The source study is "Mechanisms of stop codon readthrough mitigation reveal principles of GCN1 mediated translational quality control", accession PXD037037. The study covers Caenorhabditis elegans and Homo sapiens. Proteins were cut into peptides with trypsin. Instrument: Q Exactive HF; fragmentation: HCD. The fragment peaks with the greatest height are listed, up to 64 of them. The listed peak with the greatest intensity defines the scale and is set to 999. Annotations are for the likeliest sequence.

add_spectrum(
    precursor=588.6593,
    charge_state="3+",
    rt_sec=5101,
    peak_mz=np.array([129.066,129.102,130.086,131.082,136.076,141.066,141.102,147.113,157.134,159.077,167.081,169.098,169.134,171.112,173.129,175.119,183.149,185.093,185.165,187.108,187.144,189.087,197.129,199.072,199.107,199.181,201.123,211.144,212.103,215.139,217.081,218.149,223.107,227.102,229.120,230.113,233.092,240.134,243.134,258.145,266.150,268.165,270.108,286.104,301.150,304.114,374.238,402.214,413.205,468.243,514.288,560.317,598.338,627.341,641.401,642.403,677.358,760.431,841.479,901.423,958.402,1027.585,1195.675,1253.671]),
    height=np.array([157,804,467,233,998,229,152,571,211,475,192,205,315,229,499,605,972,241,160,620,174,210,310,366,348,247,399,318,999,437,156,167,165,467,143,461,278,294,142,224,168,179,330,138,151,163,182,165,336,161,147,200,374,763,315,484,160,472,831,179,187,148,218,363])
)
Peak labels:
- 147.113: y1+ +K
- 374.238: y3+ +VQ
- 841.479: y7+
- 1027.585: y8+ +K[Carboxymethyl]
- 514.288: y8++
- 1253.671: y10+ +PE
- 627.341: y10++
- 159.077: b2+ +AS
- 230.113: b3+ +A
- 301.150: b4+ +A
- 129.102: y1-H2O+
- 130.086: y1-NH3+
- 258.145: y2-NH3+
- 141.066: b2-H2O+
- 212.103: b3-H2O+
- 131.082: a2+
- 240.134: int AAP
- 413.205: int PEK[Carboxymethyl]
- 468.243: int PEIQ
Assignment: ASAAPIPEK[Carboxymethyl]PEIQVQK (75%); else something unlisted (25%)